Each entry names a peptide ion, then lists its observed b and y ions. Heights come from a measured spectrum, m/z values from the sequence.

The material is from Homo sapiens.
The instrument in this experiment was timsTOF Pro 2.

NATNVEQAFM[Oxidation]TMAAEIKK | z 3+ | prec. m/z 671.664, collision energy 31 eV
388.2918: 20 [y3],
395.7282: 8 [y7²⁺],
401.1779: 8 [b4],
500.2463: 16 [b5],
519.7698: 25 [y9²⁺],
588.3715: 15 [y5],
593.3040: 24 [y10²⁺],
659.4086: 15 [y6],
692.8518: 22 [y12²⁺],
757.3475: 11 [b7],
757.3731: 16 [y13²⁺],
790.4492: 18 [y7],
806.9073: 27 [y14²⁺],
828.3846: 18 [b8],
863.9288: 13 [y15²⁺],
891.4968: 13 [y8],
914.4526: 100 [y16²⁺],
949.9712: 18 [y17²⁺],
1038.5322: 18 [y9],
1185.6006: 14 [y10],
1256.6377: 14 [y11],
1384.6963: 8 [y12],
1513.7389: 10 [y13]

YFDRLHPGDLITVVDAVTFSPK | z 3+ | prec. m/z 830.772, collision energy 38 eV
551.2593: 90 [b9²⁺],
579.3137: 75 [y5],
582.3190: 66 [y11²⁺],
607.8013: 100 [b10²⁺],
678.3821: 70 [y6],
695.3511: 89 [b5],
714.8671: 81 [b12²⁺],
749.4192: 53 [y7],
813.9355: 9 [b14²⁺],
829.9536: 64 [y16²⁺],
832.4100: 49 [b6],
864.4462: 24 [y8],
871.4490: 42 [b15²⁺],
963.5146: 73 [y9],
1163.6306: 36 [y11]

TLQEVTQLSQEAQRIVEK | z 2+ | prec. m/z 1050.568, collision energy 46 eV
276.1554: 43 [y2],
375.2238: 76 [y3],
472.2402: 100 [b4],
488.3079: 55 [y4],
772.4676: 63 [y6],
800.4149: 40 [b7],
913.4989: 74 [b8],
1187.6378: 23 [y10],
1428.7805: 60 [y12]

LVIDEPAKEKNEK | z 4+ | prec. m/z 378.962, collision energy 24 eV
276.1554: 73 [y2],
388.2191: 78 [y6²⁺],
423.7376: 100 [y7²⁺],
472.2640: 86 [y8²⁺],
518.2933: 57 [y4],
594.2988: 77 [y10²⁺],
647.3359: 52 [y5],
650.8408: 51 [y11²⁺],
775.4308: 57 [y6],
846.4680: 20 [y7],
943.5207: 43 [y8]

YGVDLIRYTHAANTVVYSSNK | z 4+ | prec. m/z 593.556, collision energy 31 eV
261.1557: 73 [y2],
348.1877: 30 [y3],
435.2198: 56 [y4],
598.2831: 47 [y5],
645.3355: 64 [b11²⁺],
680.8541: 87 [b12²⁺],
697.3515: 33 [y6],
737.8755: 100 [b13²⁺],
788.3994: 99 [b14²⁺],
796.4199: 56 [y7],
837.9335: 67 [b15²⁺],
1081.5676: 51 [b9],
1082.5476: 58 [y10]

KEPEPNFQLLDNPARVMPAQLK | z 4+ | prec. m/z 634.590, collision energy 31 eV
258.1448: 73 [b2],
348.1716: 100 [b6²⁺],
421.7058: 77 [b7²⁺],
484.2402: 79 [b4],
542.2771: 91 [b9²⁺],
555.8262: 51 [y10²⁺],
612.8477: 63 [y11²⁺],
670.3612: 72 [y12²⁺],
687.3858: 34 [y6],
695.3359: 50 [b6],
726.9032: 70 [y13²⁺],
783.4453: 71 [y14²⁺],
797.3990: 13 [b14²⁺],
847.4745: 41 [y15²⁺],
875.4496: 76 [b15²⁺],
921.0087: 76 [y16²⁺],
970.4629: 55 [b8],
990.5040: 40 [b17²⁺],
1083.5470: 38 [b9]

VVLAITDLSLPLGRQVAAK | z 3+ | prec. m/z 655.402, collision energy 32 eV
289.1870: 28 [y3],
312.2282: 54 [b3],
365.2219: 28 [y7²⁺],
383.2653: 28 [b4],
388.2554: 32 [y4],
470.2903: 44 [y9²⁺],
496.3493: 16 [b5],
570.3484: 17 [y11²⁺],
597.3970: 19 [b6],
626.8904: 32 [y12²⁺],
684.4039: 40 [y13²⁺],
712.4240: 20 [b7],
729.4366: 39 [y7],
734.9277: 68 [y14²⁺],
788.9747: 23 [b15²⁺],
791.4698: 3 [y15²⁺],
826.9883: 100 [y16²⁺],
842.5207: 22 [y8],
883.5303: 76 [y17²⁺],
909.5460: 4 [b18²⁺],
933.0646: 53 [y18²⁺],
939.5734: 35 [y9],
1025.6241: 15 [b10],
1052.6575: 20 [y10],
1139.6896: 39 [y11],
1468.8481: 43 [y14]

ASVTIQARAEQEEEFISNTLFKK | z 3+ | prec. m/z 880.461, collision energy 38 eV
359.1925: 56 [b4],
422.2762: 62 [y3],
472.2766: 84 [b5],
613.8426: 43 [y10²⁺],
642.8307: 92 [b12²⁺],
678.3639: 96 [y11²⁺],
707.3521: 59 [b13²⁺],
750.4509: 29 [y6],
771.8734: 51 [b14²⁺],
837.4828: 100 [y7],
901.9496: 35 [b16²⁺],
950.5670: 49 [y8],
985.0049: 24 [y16²⁺],
1002.4871: 33 [b18²⁺],
1020.5234: 53 [y17²⁺],
1027.5531: 89 [b10],
1053.0109: 64 [b19²⁺],
1084.5527: 76 [y18²⁺],
1097.6354: 45 [y9],
1109.5530: 53 [b20²⁺],
1141.0947: 19 [y19²⁺],
1155.6117: 38 [b11],
1226.6780: 47 [y10],
1413.6969: 24 [b13]

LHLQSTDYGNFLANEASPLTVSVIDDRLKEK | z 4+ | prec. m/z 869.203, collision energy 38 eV
398.2034: 52 [b7²⁺],
479.7351: 44 [b8²⁺],
565.2673: 41 [b10²⁺],
638.8015: 61 [b11²⁺],
673.4355: 38 [y5],
695.3435: 61 [b12²⁺],
730.8621: 33 [b13²⁺],
758.4407: 23 [y13²⁺],
795.3995: 57 [b7],
806.9670: 42 [y14²⁺],
850.4831: 62 [y15²⁺],
852.4048: 37 [b15²⁺],
886.0016: 100 [y16²⁺],
887.9234: 39 [b16²⁺],
950.5229: 42 [y17²⁺],
1007.5444: 46 [y18²⁺],
1015.4843: 21 [b9],
1043.0630: 59 [y19²⁺],
1099.6050: 44 [y20²⁺],
1129.5272: 23 [b10],
1276.5957: 19 [b11]

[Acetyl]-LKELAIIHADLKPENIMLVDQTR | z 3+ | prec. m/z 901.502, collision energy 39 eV
366.2060: 59 [y6²⁺],
488.2682: 40 [y8²⁺],
862.4451: 83 [y7],
1053.5724: 36 [y18²⁺],
1089.0909: 100 [y19²⁺],
1089.5721: 33 [y9],
1145.6331: 40 [y20²⁺],
1146.6517: 29 [b10],
1210.1543: 42 [y21²⁺]

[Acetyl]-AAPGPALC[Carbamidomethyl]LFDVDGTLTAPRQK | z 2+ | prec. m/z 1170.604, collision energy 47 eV
528.3253: 100 [y4],
599.3624: 49 [y5],
620.3402: 28 [b7],
780.3709: 47 [b8],
813.4941: 73 [y7],
971.5632: 64 [y9],
1086.5902: 49 [y10],
1254.6188: 63 [b12],
1300.6855: 18 [y12],
1447.7540: 7 [y13]